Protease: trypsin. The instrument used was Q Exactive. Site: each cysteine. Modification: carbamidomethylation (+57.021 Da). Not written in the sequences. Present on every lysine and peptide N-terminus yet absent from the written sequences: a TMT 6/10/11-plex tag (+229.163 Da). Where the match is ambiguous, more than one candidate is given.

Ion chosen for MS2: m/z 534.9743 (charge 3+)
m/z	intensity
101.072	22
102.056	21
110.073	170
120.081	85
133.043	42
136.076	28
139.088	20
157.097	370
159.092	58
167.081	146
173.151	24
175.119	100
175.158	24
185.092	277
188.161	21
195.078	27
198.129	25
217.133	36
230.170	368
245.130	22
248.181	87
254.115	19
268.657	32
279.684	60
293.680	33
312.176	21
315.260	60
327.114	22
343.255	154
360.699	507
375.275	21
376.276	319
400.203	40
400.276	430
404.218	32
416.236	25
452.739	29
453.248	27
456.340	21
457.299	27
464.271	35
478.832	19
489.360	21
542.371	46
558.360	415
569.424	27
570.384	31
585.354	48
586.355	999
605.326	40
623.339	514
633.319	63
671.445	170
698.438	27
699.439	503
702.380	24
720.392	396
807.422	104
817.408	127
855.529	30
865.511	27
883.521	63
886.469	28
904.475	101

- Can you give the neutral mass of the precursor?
  That works out to 1601.901 Da: (m/z − 1.00728) × 3.

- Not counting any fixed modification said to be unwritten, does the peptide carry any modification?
  Negative.

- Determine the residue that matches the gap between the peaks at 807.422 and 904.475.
  Observed 97.053, residue mass 97.053, matched to proline (P).

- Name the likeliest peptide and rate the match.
  1) LGWIPSPSCK, 99%

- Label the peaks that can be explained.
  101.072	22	?
102.056	21	?
110.073	170	?
120.081	85	?
133.043	42	Imm-C(cam)
136.076	28	?
139.088	20	?
157.097	370	int PS-CO
159.092	58	Imm-W
167.081	146	int PS-H2O
173.151	24	?
175.119	100	?
175.158	24	?
185.092	277	int PS
188.161	21	?
195.078	27	?
198.129	25	?
217.133	36	?
230.170	368	cleaved tag
245.130	22	?
248.181	87	?
254.115	19	?
268.657	32	y(2)^2
279.684	60	?
293.680	33	?
312.176	21	y(3)^2
315.260	60	a(1)
327.114	22	?
343.255	154	b(1)
360.699	507	y(4)^2
375.275	21	?
376.276	319	y(1)
400.203	40	?
400.276	430	b(2)
404.218	32	y(5)^2
416.236	25	?
452.739	29	y(6)^2
453.248	27	?
456.340	21	?
457.299	27	?
464.271	35	?
478.832	19	?
489.360	21	?
542.371	46	?
558.360	415	a(3)
569.424	27	?
570.384	31	?
585.354	48	?
586.355	999	b(3)
605.326	40	y(3)-H2O
623.339	514	y(3)
633.319	63	?
671.445	170	a(4)
698.438	27	?
699.439	503	b(4)
702.380	24	y(4)-H2O
720.392	396	y(4)
807.422	104	y(5)
817.408	127	?
855.529	30	a(6)
865.511	27	b(6)-H2O
883.521	63	b(6)
886.469	28	y(6)-H2O
904.475	101	y(6)

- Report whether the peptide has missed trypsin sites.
  Zero.